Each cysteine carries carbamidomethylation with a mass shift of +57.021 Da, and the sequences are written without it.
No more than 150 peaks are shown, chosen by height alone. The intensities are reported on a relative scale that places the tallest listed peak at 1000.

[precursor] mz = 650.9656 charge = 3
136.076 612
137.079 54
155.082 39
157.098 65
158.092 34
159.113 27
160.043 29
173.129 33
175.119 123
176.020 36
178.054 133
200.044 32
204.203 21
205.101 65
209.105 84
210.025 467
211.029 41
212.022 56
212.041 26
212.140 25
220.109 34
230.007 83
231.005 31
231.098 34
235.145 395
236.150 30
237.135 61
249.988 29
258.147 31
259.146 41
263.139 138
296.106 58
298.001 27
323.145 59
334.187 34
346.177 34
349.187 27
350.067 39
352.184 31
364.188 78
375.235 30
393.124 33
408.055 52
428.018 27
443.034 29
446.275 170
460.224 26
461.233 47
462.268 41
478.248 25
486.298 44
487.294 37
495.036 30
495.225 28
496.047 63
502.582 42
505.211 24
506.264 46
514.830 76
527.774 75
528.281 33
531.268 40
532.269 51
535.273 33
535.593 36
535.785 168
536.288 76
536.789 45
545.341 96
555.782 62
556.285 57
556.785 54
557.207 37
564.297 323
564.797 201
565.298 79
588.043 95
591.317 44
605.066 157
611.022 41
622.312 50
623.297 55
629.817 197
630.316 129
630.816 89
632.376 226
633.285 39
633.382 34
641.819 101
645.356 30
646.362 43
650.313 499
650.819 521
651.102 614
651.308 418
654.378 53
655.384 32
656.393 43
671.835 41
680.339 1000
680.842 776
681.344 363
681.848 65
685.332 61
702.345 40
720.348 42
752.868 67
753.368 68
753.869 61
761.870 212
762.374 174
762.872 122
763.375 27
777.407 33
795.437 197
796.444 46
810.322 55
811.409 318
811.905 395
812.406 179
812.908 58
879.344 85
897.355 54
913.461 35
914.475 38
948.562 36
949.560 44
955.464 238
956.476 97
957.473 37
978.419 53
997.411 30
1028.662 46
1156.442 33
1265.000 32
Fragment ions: [(136.08, "Y immonium"), (137.08, "Y immonium 13C"), (158.09, "y1-NH3"), (175.12, "y1"), (209.11, "b2"), (258.15, "internal SVA"), (323.15, "b3"), (375.24, "y3"), (446.28, "y4"), (527.77, "y9^2+"), (528.28, "y9^2+ 13C"), (545.34, "y5"), (632.38, "y6"), (633.38, "y6 13C"), (795.44, "y7"), (796.44, "y7 13C"), (810.32, "b7"), (879.34, "b8-H2O"), (897.36, "b8"), (955.46, "y8"), (978.42, "b9-H2O"), (1156.44, "b10")]
Rank 1: AHNPCTESVCYSVAVTR
ID confidence: 99%
PTMs: only the fixed ones | Chemical formula: C80H127N25O28S2 | Precursor error: +1.3 ppm | Explained intensity: 17% | Source protein: Signal-induced proliferation-associated 1-like protein 1 (Sipa1l1, Q8C0T5) | Location: 741-757 | Organism: Mus musculus | Neutral mass: 1949.875 Da

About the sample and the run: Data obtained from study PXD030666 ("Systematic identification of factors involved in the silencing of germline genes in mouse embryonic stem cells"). Derived from Mus musculus. Sample conditions: material: embryonic stem cells; genotype: Usp7 knockout; treatment: anti-USP7 immunoprecipitation; extract: USP7 immunoprecipitate. Digested with trypsin. Instrument: Q Exactive Plus.